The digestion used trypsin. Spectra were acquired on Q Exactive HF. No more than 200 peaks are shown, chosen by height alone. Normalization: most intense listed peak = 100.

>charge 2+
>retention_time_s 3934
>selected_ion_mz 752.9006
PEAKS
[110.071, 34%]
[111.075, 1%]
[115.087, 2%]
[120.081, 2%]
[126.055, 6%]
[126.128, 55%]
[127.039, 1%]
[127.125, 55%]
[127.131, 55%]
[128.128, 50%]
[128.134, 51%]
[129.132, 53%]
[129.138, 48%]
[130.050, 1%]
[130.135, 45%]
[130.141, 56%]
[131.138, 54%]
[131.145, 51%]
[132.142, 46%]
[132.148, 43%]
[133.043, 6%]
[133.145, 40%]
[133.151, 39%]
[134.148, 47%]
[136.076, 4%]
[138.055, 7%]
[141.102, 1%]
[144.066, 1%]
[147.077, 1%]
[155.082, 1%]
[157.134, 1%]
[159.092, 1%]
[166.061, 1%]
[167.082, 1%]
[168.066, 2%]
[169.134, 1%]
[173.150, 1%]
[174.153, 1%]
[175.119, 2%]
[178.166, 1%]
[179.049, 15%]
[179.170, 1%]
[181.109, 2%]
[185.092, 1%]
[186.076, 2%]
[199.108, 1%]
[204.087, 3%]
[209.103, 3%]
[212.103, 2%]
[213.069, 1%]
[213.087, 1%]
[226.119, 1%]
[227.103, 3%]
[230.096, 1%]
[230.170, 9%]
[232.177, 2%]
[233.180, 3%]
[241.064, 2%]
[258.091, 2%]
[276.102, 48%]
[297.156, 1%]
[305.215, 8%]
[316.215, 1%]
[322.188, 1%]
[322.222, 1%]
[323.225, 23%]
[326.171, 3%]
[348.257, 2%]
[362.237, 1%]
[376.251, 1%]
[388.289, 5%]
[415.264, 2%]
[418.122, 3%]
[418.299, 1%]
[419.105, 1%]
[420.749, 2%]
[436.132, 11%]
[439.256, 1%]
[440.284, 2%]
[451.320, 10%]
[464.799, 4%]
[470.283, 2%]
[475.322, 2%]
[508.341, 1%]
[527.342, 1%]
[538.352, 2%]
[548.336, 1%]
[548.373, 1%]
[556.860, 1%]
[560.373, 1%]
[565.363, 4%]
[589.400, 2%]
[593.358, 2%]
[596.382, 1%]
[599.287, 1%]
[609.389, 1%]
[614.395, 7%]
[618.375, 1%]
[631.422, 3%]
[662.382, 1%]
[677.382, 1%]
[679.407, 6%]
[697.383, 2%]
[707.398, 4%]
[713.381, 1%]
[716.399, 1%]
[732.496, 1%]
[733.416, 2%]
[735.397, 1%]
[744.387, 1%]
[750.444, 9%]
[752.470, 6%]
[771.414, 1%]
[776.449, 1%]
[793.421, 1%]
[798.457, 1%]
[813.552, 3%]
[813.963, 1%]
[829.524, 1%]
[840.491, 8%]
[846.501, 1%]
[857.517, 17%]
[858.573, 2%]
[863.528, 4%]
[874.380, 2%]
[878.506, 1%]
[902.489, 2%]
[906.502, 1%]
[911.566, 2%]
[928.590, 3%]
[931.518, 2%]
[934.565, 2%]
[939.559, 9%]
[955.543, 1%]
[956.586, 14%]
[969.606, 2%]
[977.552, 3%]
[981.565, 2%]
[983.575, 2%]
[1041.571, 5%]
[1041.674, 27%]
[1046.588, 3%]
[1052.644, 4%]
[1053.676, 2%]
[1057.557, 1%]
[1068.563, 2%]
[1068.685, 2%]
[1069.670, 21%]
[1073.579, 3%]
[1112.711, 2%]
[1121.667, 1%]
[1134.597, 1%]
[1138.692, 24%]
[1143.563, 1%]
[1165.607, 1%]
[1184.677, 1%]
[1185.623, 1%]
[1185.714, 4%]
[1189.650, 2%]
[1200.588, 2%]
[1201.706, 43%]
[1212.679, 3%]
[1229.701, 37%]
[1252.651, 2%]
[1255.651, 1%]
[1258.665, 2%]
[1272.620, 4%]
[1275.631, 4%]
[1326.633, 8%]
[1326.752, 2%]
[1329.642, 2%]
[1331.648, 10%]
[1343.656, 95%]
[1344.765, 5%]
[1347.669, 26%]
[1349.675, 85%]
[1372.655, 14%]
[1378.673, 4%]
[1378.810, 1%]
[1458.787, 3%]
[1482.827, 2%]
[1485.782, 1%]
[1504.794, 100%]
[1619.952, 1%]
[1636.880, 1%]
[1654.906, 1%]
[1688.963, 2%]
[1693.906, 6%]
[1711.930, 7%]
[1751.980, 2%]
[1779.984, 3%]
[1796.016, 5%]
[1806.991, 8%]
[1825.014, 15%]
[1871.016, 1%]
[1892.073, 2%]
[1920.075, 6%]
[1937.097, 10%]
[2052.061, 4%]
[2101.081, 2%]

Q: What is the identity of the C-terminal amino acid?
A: Residue: cysteine (C).

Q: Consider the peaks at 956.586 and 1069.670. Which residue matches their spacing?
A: A residue mass of 113.084, that of leucine or isoleucine (L/I), matches the observed gap of 113.084.

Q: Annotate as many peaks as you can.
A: 179.049 -> y1 | 276.102 -> y2 | 436.132 -> y3 | 874.380 -> y7 | 1143.563 -> y9 | 362.237 -> b1 | 475.322 -> b2 | 631.422 -> b3 | 857.517 -> b5 | 956.586 -> b6 | 1069.670 -> b7 | 1229.701 -> b8 | 1326.752 -> b9 | 258.091 -> y2-H2O | 418.122 -> y3-H2O | 614.395 -> b3-NH3 | 840.491 -> b5-NH3 | 420.749 -> b5-NH3++ | 939.559 -> b6-NH3 | 470.283 -> b6-NH3++ | 1052.644 -> b7-NH3 | 1212.679 -> b8-NH3 | 829.524 -> a5 | 928.590 -> a6 | 1041.674 -> a7 | 1201.706 -> a8 | 744.387 -> prec-NH3++ | 1504.794 -> prec | 326.171 -> PEV internal | 439.256 -> PEVI internal | 599.287 -> PEVIC[+57.0215] internal | 133.043 -> C(cam) immonium | 305.215 -> whole tag | 126.128 -> reporter | 127.125 -> reporter | 127.131 -> reporter | 128.128 -> reporter | 128.134 -> reporter | 129.132 -> reporter | 129.138 -> reporter | 130.135 -> reporter | 130.141 -> reporter | 131.138 -> reporter | 131.145 -> reporter | 132.142 -> reporter | 132.148 -> reporter | 133.145 -> reporter | 133.151 -> reporter | 134.148 -> reporter

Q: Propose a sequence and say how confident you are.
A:
1. [+304.2071]-GLRPEVIC[+57.0215]PC[+57.0215], 99%